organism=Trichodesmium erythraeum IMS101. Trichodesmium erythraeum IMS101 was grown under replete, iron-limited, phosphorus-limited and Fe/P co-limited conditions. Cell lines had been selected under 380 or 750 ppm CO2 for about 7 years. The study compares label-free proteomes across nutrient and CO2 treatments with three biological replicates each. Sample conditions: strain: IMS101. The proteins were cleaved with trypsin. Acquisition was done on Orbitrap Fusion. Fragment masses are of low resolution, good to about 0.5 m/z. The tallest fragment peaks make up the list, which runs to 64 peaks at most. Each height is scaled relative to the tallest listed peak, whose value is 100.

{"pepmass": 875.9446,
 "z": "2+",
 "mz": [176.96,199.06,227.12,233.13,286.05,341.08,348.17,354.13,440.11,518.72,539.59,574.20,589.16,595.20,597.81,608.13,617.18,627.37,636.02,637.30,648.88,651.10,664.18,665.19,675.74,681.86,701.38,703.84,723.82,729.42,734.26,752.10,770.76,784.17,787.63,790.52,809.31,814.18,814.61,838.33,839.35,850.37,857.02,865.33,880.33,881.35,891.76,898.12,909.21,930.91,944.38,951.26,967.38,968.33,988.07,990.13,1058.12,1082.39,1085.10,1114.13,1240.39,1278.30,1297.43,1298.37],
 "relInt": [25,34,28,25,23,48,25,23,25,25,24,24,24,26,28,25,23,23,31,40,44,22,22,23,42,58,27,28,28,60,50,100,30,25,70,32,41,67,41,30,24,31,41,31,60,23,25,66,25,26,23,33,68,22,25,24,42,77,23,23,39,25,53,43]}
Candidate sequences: {"LINLGSADSPTIC[Carbamidomethyl]YAR": 0.99}
Modifications: carbamidomethylation on C13
Monoisotopic mass: 1749.8720 Da
Precursor error: +1.5 ppm
Intensity explained: 24%
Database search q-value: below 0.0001
Source protein: Resolvase-like (Tery_0465, Q119A2)
Location: 51-66
Fragment matches:
880.33: y(7)
967.38: y(8)
1082.39: y(9)
1240.39: y(11)
1297.43: y(12)
227.12: b(2)
341.08: b(3)
784.17: b(8)
664.18: y(5)-H2O
665.19: y(5)-NH3
199.06: a(2)
881.35: y(7) M+1
1298.37: y(12) M+1